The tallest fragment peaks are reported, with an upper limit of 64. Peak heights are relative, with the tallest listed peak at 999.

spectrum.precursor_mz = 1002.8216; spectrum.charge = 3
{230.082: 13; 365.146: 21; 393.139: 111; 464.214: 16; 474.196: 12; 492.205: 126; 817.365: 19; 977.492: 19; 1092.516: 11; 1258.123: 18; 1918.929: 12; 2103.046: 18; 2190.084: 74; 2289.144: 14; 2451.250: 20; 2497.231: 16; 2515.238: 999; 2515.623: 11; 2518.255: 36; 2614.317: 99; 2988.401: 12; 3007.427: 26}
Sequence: DNYVPEVSALDQEIIEVDPDTKEM(ox)LK (90%)
Modified residues: oxidation on M24
Molecular formula: C130H208N30O49S
Calculated monoisotopic mass: 3005.4427 Da
Explained intensity: 94%
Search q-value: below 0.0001
Measured neutral mass: 3005.443 Da
Order not shown by the fragments: D1-Y3, P5-E6, A9-L10, D11-V17, P19-K26
Annotated peaks: 977.492 = y8, 1092.516 = y9, 1918.929 = y16, 2103.046 = y18, 2190.084 = y19, 2289.144 = y20, 2515.238 = y22, 1258.123 = y22^2, 2614.317 = y23, 393.139 = b3, 492.205 = b4, 817.365 = b7, 2451.250 = y22-CH4SO, 2497.231 = y22-H2O, 474.196 = b4-H2O, 365.146 = a3, 464.214 = a4

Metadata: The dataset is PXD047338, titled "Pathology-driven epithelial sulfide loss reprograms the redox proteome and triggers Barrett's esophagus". This sample is of Homo sapiens origin. The study examines protein persulfidation and total proteome changes in esophageal epithelium across healthy squamous, reflux-exposed (GERD) and metaplastic (Barrett's esophagus) tissue from patients. Experimental models altering hydrogen sulfide levels are also used. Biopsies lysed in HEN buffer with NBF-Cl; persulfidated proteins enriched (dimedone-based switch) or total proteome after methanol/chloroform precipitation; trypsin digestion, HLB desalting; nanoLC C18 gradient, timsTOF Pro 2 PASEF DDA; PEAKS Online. The sample: material: esophageal biopsy. The peptides result from digestion with trypsin. Recorded on timsTOF Pro 2.